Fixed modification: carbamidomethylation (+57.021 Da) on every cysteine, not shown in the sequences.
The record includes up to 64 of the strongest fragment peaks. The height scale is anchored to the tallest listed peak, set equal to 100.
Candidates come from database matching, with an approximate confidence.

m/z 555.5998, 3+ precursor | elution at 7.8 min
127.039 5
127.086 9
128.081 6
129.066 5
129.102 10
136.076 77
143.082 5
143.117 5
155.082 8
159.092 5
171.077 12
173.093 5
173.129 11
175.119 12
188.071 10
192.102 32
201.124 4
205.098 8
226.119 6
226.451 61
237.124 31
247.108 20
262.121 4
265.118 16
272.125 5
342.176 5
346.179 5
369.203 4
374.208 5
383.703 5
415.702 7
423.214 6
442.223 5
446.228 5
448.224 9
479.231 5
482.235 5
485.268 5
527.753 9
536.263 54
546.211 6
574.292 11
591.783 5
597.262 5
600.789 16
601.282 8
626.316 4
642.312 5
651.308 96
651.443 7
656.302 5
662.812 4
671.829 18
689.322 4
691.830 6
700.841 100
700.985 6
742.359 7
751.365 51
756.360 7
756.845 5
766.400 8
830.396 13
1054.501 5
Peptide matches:
1) YTVTEPERDGASPSR (secure)
PTMs: none; Error: -1.6 ppm; Cleavages seen: 9 of 14; Organism: Homo sapiens; Measured neutral mass: 1663.778 Da; Cleavage: one end was not made by the enzyme; Stretches of unproven order: P6-E7, G10-S14
Fragment annotation: y13(2+) (700.841) | y12(2+) (651.308) | imm Y (136.076) | y10(2+) (536.263) | y14(2+) (751.365) | a2 (237.124) | b2-H2O (247.108) | b2 (265.118) | y11(2+) (600.789) | y1 (175.119) | y6 (574.292) | internal-TV-CO (173.129) | y10-NH3(2+) (527.753) | b11-H2O(2+) (601.282) | y14-H2O(2+) (742.359) | y8(2+) (423.214) | internal-SPS (272.125) | y11-H2O(2+) (591.783) | internal-GA (129.066) | y3-NH3 (342.176) | b3-H2O (346.179) | y10-NH3 (1054.501) | y7 (689.322) | internal-TV (201.124)

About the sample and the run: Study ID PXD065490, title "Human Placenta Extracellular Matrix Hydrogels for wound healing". The sample analysed here came from Homo sapiens. The sample: material: decellularized placental extracellular matrix. Digestion enzyme: trypsin. Recorded on Orbitrap Exploris 480.